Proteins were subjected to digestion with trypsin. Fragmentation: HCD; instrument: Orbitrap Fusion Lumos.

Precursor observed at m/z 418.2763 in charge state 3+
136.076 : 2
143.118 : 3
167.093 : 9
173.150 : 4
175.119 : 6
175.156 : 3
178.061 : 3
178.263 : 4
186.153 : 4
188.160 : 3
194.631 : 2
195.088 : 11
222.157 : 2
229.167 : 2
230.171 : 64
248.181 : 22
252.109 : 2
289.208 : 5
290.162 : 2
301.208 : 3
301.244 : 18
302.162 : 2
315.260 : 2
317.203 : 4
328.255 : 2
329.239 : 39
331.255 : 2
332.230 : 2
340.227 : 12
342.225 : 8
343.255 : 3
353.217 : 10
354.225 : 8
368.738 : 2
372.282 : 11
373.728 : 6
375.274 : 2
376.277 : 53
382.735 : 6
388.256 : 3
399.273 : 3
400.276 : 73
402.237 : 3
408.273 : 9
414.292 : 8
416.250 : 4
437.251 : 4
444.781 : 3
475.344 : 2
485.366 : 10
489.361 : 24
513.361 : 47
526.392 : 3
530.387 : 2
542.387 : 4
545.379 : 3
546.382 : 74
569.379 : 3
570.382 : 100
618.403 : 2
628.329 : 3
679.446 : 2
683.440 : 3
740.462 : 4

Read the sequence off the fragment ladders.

In neutral form, the 3+ precursor at m/z 418.2763 has a mass of 1251.807 Da.

y series, read from the C-terminus, beginning at water plus a proton (19.018):
y1 376.277: +357.259 = K(+229.16)
y2 489.361: +113.084 = L/I
y3 546.382: +57.021 = G
y4 683.440: +137.058 = H
y5 740.462: +57.022 = G
Gap between the last y ion and the whole peptide (MH+): 512.35 = a stretch that the mass alone does not identify

b series (read from the N-terminus; start 1.007, a proton):
b1 329.239: +328.232 = V with the terminal +229.16
b2 400.276: +71.037 = A
b3 513.361: +113.085 = L/I
b4 570.382: +57.021 = G

So the match is [TMT6plex]-VALGHGLK[TMT6plex], and its mass works out to 1251.807 Da. The ladders do not distinguish L from I.

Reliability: 99%
Assigned peaks: GH-CO internal (167.093) | GH internal (195.088) | whole tag (230.171) | GHG internal (252.109) | a1 (301.244) | b1 (329.239) | y4^2+ (342.225) | b5^2+ (354.225) | a2 (372.282) | b6-H2O^2+ (373.728) | y1 (376.277) | b6^2+ (382.735) | b2 (400.276) | a3 (485.366) | y2 (489.361) | b3 (513.361) | a4 (542.387) | y3 (546.382) | b4 (570.382) | y4 (683.440) | y5 (740.462)